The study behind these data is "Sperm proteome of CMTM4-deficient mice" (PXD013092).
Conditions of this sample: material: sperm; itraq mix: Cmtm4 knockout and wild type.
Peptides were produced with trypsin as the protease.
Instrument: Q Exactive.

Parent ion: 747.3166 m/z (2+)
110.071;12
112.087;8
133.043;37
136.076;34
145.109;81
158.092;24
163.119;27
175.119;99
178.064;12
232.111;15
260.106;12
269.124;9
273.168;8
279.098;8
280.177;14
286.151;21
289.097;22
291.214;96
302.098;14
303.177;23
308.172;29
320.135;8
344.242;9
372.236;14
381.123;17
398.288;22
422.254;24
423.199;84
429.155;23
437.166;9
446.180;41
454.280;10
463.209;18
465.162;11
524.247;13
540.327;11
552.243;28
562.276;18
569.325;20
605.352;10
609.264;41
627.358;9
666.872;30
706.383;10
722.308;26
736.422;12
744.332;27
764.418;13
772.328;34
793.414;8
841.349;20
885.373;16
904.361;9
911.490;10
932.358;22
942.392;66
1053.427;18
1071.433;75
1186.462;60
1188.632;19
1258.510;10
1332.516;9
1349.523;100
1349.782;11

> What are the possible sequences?
[iTRAQ4plex]-YDEGYC[Carbamidomethyl]VC[Carbamidomethyl]QR, 99%

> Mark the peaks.
* 112.087 = R-NH3 immonium
* 133.043 = C(cam) immonium
* 136.076 = Y immonium
* 145.109 = whole tag
* 158.092 = y1-NH3
* 175.119 = y1
* 232.111 = C[Carbamidomethyl]V-CO internal
* 260.106 = C[Carbamidomethyl]V internal
* 280.177 = a1
* 286.151 = y2-NH3
* 289.097 = C[Carbamidomethyl]Q internal
* 302.098 = DEG internal
* 303.177 = y2
* 308.172 = b1
* 381.123 = GYC[Carbamidomethyl] internal
* 423.199 = b2
* 446.180 = y3-NH3
* 463.209 = y3
* 465.162 = DEGY internal
* 524.247 = a3
* 552.243 = b3
* 562.276 = y4
* 609.264 = b4
* 722.308 = y5
* 744.332 = a5
* 772.328 = b5
* 885.373 = y6
* 904.361 = a6
* 932.358 = b6
* 942.392 = y7
* 1053.427 = y8-H2O
* 1071.433 = y8
* 1186.462 = y9

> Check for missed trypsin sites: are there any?
Zero missed sites.

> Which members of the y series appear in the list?
y1, y2, y3, y4, y5, y6, y7, y8 and y9.

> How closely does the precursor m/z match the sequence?
The m/z should be 747.3171 in theory, so the error is -0.7 ppm.